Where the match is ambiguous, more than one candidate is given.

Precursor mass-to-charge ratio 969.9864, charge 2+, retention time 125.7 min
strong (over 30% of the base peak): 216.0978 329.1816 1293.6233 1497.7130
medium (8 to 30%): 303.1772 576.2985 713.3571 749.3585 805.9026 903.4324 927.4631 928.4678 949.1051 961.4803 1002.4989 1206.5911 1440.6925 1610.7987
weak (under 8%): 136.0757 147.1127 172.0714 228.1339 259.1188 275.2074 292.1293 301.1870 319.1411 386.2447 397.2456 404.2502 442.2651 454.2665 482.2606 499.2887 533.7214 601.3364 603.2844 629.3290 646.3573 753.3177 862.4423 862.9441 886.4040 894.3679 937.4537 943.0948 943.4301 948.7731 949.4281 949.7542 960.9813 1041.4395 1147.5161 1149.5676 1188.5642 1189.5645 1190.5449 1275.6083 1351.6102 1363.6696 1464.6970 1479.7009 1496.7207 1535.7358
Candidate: TNILGFSGFVW(kyn)HGDEKK
Est. probability: 90%
Alternatives: none
Chemical formula: C89H131N23O26
Error: -2.7 ppm
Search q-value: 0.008
Neutral mass: 1937.958 Da
Interpreted peaks: 147.11 is y1; 216.10 is b2; 228.13 is int. NI; 275.21 is y2; 292.13 is int. GFS; 301.19 is a3; 329.18 is b3; 404.25 is y3; 442.27 is b4; 482.26 is b5-NH3; 499.29 is b5; 576.30 is y5; 629.33 is b6-NH3; 646.36 is b6; 713.36 is y6; 749.36 is y13^2; 805.90 is y14^2; 862.44 is y15^2; 862.94 is y15^2 13C; 886.40 is y7-NH3; 903.43 is y7; 960.98 is parent-H2O^2; 961.48 is parent-NH3^2; 1002.50 is y8; 1149.57 is y9; 1189.56 is y10-NH3; 1206.59 is y10; 1275.61 is y11-H2O; 1293.62 is y11; 1363.67 is b12; 1440.69 is y12; 1479.70 is y13-H2O; 1497.71 is y13; 1535.74 is b14; 1610.80 is y14

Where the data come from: Taxonomy: Arabidopsis thaliana. Recorded for this sample: material: seedling nuclei; time: 10 days old; genotype: DEK3 T313D-GFP (phospho-mimic); treatment: GFP immunoprecipitation; extract: anti-GFP pull-down of cross-linked nuclear extract. Cleaved with trypsin. Fragmentation: HCD; instrument: Q Exactive.